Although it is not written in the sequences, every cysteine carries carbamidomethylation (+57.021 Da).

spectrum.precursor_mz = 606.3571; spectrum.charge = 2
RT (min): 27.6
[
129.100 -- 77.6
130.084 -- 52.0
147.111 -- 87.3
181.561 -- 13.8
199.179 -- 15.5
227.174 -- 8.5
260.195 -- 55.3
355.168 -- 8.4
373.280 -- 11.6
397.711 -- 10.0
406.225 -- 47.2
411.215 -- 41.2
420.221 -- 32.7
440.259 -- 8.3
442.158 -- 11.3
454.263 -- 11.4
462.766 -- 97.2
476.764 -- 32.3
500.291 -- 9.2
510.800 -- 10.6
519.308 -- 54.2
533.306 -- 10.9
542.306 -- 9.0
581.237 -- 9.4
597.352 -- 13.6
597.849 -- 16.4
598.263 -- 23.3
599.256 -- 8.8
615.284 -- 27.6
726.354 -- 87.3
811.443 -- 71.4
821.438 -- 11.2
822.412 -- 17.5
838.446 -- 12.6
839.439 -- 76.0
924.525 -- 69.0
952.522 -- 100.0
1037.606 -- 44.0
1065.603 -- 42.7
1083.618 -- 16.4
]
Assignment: (pyro)-QDNTRKIIIK
Estimated confidence: almost certain
PTMs: cyclisation to pyroglutamate on the N-terminus
Elemental formula: C53H94N16O16
Calculated monoisotopic mass: 1210.7034 Da
Matched intensity: 69%
Species: Homo sapiens
Observed mass: 1210.700 Da
Fragment ions:
  147.111 y(1)
  260.195 y(2)
  373.280 y(3)
  442.158 b(4)
  598.263 b(5)
  726.354 b(6)
  839.439 b(7)
  420.221 b(7)(2+)
  952.522 b(8)
  476.764 b(8)(2+)
  1065.603 b(9)
  533.306 b(9)(2+)
  130.084 y(1)-17
  581.237 b(5)-17
  355.168 b(6)-17(2+)
  822.412 b(7)-17
  411.215 b(7)-18(2+)
  811.443 a(7)
  924.525 a(8)
  1037.606 a(9)
  597.352 prec-18(2+)
  597.849 prec-17(2+)
  199.179 int. II-28
  227.174 int. II
  500.291 int. NTRK

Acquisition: The sample was sourced from Homo sapiens. The sample: material: tear fluid; extract: endogenous peptides (10 kDa filtrate). Which protease was used? None; the peptides were measured undigested. Measured on Orbitrap Eclipse (HCD).